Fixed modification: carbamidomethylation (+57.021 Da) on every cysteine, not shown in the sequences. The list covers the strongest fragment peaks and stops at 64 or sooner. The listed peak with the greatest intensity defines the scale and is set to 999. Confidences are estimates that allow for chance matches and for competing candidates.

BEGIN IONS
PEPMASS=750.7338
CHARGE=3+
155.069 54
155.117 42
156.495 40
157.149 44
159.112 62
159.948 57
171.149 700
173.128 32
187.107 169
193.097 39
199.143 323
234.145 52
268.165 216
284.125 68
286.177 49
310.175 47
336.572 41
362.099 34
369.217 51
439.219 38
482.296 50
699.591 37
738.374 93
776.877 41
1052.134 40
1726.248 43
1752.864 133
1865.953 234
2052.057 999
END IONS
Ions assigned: 310.18 (y2+), 439.22 (y3+), 738.37 (y6+), 776.88 (y12++), 1752.86 (y14+), 1865.95 (y15+), 2052.06 (y17+), 199.14 (b2+), 286.18 (b3+), 268.17 (b3-H2O+), 171.15 (a2+), 159.11 (VS-CO internal), 187.11 (VS internal)
Peptide: VVSVLTVLHQDWLNGKEYK with a sodium ion in place of a proton (+21.982 Da) (unlocalised) (low, 40%)
Neutral mass: 2249.180 Da

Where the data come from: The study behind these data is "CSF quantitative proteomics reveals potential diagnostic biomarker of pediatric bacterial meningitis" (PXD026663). The specimen is from Homo sapiens. Sample conditions: material: cerebrospinal fluid. The protease used was trypsin. Mass spectrometer: Q Exactive. Processing: isotope clusters collapsed and converted to charge 1; other peaks left as measured.